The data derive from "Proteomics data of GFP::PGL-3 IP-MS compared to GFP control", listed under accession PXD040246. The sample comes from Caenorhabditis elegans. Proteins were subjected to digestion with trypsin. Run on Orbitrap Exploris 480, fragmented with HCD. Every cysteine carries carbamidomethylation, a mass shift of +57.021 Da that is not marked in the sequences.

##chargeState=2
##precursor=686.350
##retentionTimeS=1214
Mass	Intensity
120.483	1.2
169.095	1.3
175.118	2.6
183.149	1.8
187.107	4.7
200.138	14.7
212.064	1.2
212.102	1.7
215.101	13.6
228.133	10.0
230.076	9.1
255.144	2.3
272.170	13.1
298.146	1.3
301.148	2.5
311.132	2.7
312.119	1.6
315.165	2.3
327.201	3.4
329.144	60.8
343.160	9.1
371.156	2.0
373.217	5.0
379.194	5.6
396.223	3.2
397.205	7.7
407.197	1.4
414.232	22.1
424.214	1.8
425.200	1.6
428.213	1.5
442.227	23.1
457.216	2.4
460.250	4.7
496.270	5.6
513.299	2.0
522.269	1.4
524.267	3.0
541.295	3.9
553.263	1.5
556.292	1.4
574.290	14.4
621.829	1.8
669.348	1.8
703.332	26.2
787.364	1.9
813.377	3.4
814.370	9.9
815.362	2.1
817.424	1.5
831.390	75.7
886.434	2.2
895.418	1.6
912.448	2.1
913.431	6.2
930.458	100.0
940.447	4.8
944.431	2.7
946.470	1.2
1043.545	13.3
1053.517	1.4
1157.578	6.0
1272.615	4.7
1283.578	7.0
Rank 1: VDNIVQENSTPR (0.99)
Backbone bonds with an ion: 11 of 11 | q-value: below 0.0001 | Protein: Dicer-related helicase (drh-1, G5EDI8) | Residues: 264-275 | Taxon: Caenorhabditis elegans | Observed mass: 1370.685 Da | Residues whose order the peaks leave open: none
Annotated peaks: {"y1": 175.118, "y2": 272.170, "y3": 373.217, "y4": 460.250, "y5": 574.290, "y6": 703.332, "y7": 831.390, "y8": 930.458, "y9": 1043.545, "y9^2+": 522.269, "y10": 1157.578, "y11": 1272.615, "b2": 215.101, "b3": 329.144, "b4": 442.227, "b5": 541.295, "b6": 669.348, "y2-NH3": 255.144, "y7-H2O": 813.377, "y7-NH3": 814.370, "y7-H2O^2+": 407.197, "y8-NH3": 913.431, "y8-NH3^2+": 457.216, "b3-H2O": 311.132, "b3-NH3": 312.119, "b4-H2O": 424.214, "b4-NH3": 425.200, "b5-NH3": 524.267, "b8-NH3": 895.418, "a2": 187.107, "a3": 301.148, "a4": 414.232, "a5": 513.299, "int. NI-CO": 200.138, "int. NI": 228.133, "int. DN": 230.076, "int. NIV": 327.201, "int. DNI": 343.160}